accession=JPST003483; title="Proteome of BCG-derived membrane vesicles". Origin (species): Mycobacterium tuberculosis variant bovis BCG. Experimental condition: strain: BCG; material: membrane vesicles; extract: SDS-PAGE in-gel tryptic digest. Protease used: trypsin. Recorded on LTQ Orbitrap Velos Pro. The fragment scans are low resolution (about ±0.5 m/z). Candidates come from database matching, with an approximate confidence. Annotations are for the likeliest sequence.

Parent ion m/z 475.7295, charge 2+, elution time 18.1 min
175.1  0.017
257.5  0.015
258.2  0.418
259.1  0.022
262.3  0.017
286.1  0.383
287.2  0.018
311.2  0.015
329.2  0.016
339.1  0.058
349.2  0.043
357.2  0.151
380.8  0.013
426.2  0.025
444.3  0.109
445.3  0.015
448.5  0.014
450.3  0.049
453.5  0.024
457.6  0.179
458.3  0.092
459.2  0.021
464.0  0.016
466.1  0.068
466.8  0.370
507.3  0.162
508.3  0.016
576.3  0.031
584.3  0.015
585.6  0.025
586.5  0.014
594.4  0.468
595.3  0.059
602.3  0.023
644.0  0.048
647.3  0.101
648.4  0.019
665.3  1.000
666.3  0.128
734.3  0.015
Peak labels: y1 = 175.1, y3 = 349.2, y4 = 450.3, y5 = 507.3, y6 = 594.4, y7 = 665.3, b2 = 286.1, b3 = 357.2, b4 = 444.3, b6 = 602.3, y6-H2O = 576.3, y7-H2O = 647.3, b3-H2O = 339.1, b4-H2O = 426.2, a2 = 258.2, precursor-H2O(2+) = 466.8, b4 iso1 = 445.3, y5 iso1 = 508.3, y6 iso1 = 595.3, y7 iso1 = 666.3
Best match: (cam)-DLASGTSSR
Confidence: 0.50
Alternatives: D(cam)LASGTSSR - 0.15
The fragments leave the site open.
Precursor neutral mass: 949.444 Da